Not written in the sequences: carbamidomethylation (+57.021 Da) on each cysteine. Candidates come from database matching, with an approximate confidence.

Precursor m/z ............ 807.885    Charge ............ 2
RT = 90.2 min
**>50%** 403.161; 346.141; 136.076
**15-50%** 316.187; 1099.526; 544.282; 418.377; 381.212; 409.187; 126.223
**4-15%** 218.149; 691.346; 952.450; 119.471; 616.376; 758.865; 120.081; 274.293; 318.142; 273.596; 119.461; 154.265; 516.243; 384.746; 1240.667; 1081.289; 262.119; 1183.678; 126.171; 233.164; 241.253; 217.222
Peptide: (-17.03)-QAYGLFNFFYYAK
Confidence in the match: 99%
Calculated mass: 1613.7555 Da
Matched intensity: 66%
Cleavages seen: 8 of 12
Neutral mass: 1613.755 Da
Fragment annotation: 218.149 y2, 381.212 y3, 544.282 y4, 691.346 y5, 952.450 y7, 1099.526 y8, 346.141 b3, 403.161 b4, 516.243 b5, 318.142 a3, 262.119 FN internal, 409.187 FNF internal, 120.081 imm F, 136.076 imm Y

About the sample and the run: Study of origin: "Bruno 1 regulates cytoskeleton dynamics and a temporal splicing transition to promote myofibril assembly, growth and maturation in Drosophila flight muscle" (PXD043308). The sample analysed here came from Drosophila melanogaster. Sample details: material: flight muscle. Peptides were produced with trypsin as the protease. Which instrument and fragmentation? Q Exactive HF and HCD.